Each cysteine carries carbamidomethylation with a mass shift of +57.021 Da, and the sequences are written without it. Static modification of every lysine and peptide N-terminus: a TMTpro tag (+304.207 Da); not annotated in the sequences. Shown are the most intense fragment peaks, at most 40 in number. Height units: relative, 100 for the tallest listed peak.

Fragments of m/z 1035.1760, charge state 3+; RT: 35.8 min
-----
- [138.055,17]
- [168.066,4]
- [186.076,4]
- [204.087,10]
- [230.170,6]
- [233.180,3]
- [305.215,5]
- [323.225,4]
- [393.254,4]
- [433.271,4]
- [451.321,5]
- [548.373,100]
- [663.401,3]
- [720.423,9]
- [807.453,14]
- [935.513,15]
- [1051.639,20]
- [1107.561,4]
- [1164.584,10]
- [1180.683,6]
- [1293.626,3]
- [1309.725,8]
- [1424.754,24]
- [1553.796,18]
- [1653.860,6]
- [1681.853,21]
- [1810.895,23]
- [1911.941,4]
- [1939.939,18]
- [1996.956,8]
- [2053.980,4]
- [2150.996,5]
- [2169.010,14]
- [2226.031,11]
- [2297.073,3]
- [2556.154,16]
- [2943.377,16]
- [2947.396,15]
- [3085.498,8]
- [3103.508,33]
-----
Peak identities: 451.321 -> y(1) +K, 548.373 -> y(2) +P, 663.401 -> y(3) +D, 720.423 -> y(4) +G, 807.453 -> y(5) +S, 935.513 -> y(7) +GA, 1107.561 -> y(9) +GD, 1164.584 -> y(10) +G, 1293.626 -> y(11) +E, 433.271 -> b(1) +Q, 1051.639 -> b(4) +KAN(deam), 1180.683 -> b(5) +E, 1309.725 -> b(6) +E, 1424.754 -> b(7) +D, 1553.796 -> b(8) +E, 1681.853 -> b(9) +Q, 1810.895 -> b(10) +E, 1939.939 -> b(11) +E, 1996.956 -> b(12) +G, 2053.980 -> b(13) +G, 2169.010 -> b(14) +D, 2226.031 -> b(15) +G, 2297.073 -> b(16) +A, 2556.154 -> b(19) +SGD, 2150.996 -> b(14)-H2O, 1653.860 -> a(9), 1911.941 -> a(11), 3103.508 -> parent, 305.215 -> intact tag
Plausible peptides:
- QKAN(deam)EEDEQEEGGDGASGDPK (0.98)
Mods: deamidation on N4 | Molecular formula: C109[13C]21H206N28[15N]6O52 | Calculated mass: 3102.5047 Da | Error: +0.5 ppm | Matched intensity: 82% | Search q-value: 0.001 | Organism: Rattus norvegicus

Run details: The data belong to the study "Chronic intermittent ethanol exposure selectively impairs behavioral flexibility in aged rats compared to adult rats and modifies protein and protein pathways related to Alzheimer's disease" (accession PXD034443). organism=Rattus norvegicus. Sample details: material: hippocampus; time: young adult (8 weeks old at start); tmt mix: ethanol gavage and water gavage rats; fraction: 11. Protein cleavage by trypsin. Source instrument: Q Exactive HF.